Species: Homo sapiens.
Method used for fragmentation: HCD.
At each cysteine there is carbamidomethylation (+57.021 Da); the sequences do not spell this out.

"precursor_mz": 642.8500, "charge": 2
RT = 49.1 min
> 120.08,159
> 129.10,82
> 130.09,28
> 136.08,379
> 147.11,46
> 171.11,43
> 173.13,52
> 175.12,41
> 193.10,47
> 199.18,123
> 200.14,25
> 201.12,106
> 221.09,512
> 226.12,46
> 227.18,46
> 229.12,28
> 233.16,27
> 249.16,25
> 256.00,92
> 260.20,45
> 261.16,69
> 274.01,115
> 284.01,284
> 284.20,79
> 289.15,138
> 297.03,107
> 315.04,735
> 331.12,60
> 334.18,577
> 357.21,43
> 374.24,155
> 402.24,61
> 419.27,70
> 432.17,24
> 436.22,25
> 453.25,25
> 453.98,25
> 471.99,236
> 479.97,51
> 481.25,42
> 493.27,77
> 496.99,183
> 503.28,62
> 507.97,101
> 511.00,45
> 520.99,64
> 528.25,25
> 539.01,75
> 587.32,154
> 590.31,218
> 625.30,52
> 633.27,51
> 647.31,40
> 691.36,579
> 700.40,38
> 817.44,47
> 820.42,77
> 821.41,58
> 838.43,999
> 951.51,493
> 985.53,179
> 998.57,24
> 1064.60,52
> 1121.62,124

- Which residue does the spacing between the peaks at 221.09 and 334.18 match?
  Here the gap is 113.09, a match for leucine or isoleucine (L/I) with its residue mass of 113.08.

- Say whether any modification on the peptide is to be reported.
  Negative.

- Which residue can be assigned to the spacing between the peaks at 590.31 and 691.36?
  Observed 101.05, residue mass 101.05, matched to threonine (T).

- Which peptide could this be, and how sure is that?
  1. YGLLFTSENLK (confidence 90%)

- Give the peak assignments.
  - 120.08: imm. F
- 129.10: y1-H2O
- 130.09: y1-NH3
- 136.08: imm. Y
- 147.11: y1
- 171.11: internal-GL
- 193.10: a2
- 199.18: internal-LL-CO
- 221.09: b2
- 227.18: internal-LL
- 233.16: internal-LF-CO
- 260.20: y2
- 261.16: internal-LF
- 284.20: internal-GLL
- 331.12: internal-SEN
- 334.18: b3
- 357.21: y3-NH3
- 374.24: y3
- 432.17: internal-TSEN
- 503.28: y4
- 590.31: y5
- 691.36: y6
- 820.42: y7-H2O
- 838.43: y7
- 951.51: y8
- 1064.60: y9
- 1121.62: y10

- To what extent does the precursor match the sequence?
  Using the theoretical m/z of 642.8454, one obtains an error of +7.2 ppm.

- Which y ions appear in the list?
  y1, y2, y3, y4, y5, y6, y7, y8, y9 and y10.

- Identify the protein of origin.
  DNA fragmentation factor subunit beta (DFFB, O76075), residues 290 to 300.